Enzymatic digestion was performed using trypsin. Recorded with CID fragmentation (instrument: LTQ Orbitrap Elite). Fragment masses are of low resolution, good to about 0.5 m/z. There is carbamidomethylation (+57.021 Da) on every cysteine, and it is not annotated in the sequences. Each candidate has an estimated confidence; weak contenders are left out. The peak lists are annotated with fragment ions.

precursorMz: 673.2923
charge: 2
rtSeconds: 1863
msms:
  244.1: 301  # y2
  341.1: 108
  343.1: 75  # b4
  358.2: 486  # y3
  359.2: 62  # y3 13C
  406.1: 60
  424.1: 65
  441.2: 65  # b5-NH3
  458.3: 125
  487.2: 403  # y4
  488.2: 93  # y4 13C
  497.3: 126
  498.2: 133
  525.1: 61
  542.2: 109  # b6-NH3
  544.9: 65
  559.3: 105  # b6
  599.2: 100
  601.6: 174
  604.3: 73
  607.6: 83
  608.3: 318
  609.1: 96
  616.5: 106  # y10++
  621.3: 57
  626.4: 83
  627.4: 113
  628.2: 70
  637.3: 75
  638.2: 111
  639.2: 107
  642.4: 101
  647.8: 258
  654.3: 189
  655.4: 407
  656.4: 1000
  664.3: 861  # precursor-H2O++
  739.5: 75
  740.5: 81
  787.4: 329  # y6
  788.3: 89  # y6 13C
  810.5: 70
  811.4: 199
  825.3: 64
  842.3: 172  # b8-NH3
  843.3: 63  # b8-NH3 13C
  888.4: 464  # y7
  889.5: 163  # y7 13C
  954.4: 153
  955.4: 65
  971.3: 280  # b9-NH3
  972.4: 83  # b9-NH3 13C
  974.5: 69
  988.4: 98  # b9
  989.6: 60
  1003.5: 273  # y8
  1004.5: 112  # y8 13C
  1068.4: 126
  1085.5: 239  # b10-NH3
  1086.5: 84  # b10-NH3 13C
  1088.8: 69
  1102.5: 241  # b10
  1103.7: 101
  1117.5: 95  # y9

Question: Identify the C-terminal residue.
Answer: K (lysine).

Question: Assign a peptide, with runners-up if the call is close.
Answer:
- GGNNDTNWENPK (very high)

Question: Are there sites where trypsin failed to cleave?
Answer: It has none.